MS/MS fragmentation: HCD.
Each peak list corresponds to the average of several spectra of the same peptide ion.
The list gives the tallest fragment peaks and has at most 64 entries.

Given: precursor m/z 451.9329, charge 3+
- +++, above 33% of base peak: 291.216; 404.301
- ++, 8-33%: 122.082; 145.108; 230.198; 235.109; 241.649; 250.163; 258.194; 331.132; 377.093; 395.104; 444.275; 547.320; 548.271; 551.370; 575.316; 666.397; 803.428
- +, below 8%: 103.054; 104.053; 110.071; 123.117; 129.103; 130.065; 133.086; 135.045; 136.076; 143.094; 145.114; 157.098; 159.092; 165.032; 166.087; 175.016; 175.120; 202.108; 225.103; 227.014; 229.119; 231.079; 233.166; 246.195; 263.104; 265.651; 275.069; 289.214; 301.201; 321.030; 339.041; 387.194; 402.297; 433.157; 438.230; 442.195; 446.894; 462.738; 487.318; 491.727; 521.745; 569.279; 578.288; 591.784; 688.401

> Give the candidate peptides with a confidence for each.
[iTRAQ4plex]-IWMLDFIK[iTRAQ4plex] - very high, 99%

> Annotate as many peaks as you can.
y1+ at 291.22 | y2+ at 404.30 | y3+ at 551.37 | y4+ at 666.40 | b1+ at 258.19 | b2+ at 444.28 | b3+ at 575.32 | b4+ at 688.40 | b5+ at 803.43 | a1+ at 230.20 | a3+ at 547.32 | int LD at 229.12 | int DF-CO at 235.11 | int DF at 263.10 | M immonium at 104.05 | W immonium at 159.09 | whole tag at 145.11

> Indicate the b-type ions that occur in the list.
b1, b2, b3, b4 and b5.

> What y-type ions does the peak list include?
y1, y2, y3 and y4.

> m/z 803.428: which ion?
The annotation at m/z 803.428 is b5+, which stands for the first 5 residues (IWMLD), charge 1+.